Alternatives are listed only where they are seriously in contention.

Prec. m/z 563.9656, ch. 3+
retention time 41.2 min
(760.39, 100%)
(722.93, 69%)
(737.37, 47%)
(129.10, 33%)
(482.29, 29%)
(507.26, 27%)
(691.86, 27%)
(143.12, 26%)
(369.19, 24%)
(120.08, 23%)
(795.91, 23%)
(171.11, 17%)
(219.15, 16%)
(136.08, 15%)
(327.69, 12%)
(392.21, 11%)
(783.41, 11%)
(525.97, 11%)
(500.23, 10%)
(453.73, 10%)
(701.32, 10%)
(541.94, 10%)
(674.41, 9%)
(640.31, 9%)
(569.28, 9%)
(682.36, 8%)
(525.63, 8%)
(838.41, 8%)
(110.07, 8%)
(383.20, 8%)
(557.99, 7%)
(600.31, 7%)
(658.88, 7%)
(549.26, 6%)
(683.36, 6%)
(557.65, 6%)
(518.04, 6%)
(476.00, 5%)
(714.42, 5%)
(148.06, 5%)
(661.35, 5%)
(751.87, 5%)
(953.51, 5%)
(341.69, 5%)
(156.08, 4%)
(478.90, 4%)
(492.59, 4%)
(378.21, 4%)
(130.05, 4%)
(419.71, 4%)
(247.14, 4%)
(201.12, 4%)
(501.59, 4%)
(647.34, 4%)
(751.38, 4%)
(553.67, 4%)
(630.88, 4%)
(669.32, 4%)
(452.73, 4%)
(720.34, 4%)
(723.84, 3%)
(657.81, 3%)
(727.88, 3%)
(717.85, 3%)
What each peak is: 156.08 = y1 +H, 569.28 = y4 +QRE, 640.31 = y5 +A, 737.37 = y6 +P, 369.19 = y6++, 838.41 = y7 +T, 419.71 = y7++, 647.34 = y10++ +RWI, 760.39 = y12++ +PE, 507.26 = y12+++, 795.91 = y13++ +A, 171.11 = b2 +VA, 953.51 = b8, 720.34 = y6-NH3, 751.38 = y12-H2O++, 751.87 = y12-NH3++, 143.12 = a2, 383.20 = int PER, 682.36 = int PERWI, 783.41 = int PERWIT, 110.07 = H immonium
Candidates, best first:
1. VAPERWITPAQREH: 99%
Chemical formula: C75H116N24O21
Monoisotopic mass: 1688.8747 Da
Precursor mass error: +0.2 ppm
Share of listed intensity explained: 45%
Cleavages seen: 8 of 13
Order not fixed by the main ion series: P3-E4, R5-I7, Q11-E13

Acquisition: The sample comes from Homo sapiens. Sample details: material: tumor tissue; clinical group: clear cell renal cell carcinoma; extract: HLA class II peptides (Tü39 and L243 immunoprecipitation). Peptides analyzed as is, no protease digest. Acquisition: HCD on LTQ Orbitrap.